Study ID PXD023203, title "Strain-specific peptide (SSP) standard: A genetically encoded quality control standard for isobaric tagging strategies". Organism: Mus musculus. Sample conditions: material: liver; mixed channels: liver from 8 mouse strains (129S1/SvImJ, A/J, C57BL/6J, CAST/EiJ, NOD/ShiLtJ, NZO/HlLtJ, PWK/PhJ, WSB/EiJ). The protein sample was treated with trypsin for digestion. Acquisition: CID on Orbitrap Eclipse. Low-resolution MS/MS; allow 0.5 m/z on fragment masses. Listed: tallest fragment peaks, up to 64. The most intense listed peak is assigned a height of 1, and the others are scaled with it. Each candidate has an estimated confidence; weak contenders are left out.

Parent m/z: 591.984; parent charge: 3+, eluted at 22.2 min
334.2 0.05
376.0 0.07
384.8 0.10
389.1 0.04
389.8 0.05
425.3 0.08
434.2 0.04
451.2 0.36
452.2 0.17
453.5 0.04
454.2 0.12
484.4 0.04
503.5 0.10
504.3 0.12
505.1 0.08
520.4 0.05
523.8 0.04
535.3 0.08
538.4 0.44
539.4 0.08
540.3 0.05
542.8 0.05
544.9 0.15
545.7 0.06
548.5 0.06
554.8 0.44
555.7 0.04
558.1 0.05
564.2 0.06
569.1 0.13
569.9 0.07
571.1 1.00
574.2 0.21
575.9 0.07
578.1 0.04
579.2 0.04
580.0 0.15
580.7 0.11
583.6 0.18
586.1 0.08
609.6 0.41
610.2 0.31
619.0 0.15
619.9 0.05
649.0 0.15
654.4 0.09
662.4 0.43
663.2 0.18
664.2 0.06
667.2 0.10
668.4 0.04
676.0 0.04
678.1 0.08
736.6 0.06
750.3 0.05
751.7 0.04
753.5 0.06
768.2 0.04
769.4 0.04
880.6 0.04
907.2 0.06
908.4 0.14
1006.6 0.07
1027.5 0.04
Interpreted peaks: [(451.2, "y1 +K(tmtpro)"), (538.4, "y2 +S"), (667.2, "y3 +E"), (384.8, "y4++ +T"), (907.2, "b6"), (454.2, "b6++"), (1006.6, "b7 +V"), (503.5, "b7++"), (554.8, "b8++ +T"), (619.0, "b9++ +E"), (662.4, "b10++ +S"), (520.4, "y2-H2O"), (574.2, "b3-H2O"), (539.4, "y2 M+1"), (668.4, "y3 M+1")]
Assignment: (tmtpro)-SAEEGEVTESK(tmtpro) (99%)
Molecular formula: C62[13C]14H126N14[15N]4O29
Calculated mass: 1772.9289 Da
Bonds covered: 5 of 10
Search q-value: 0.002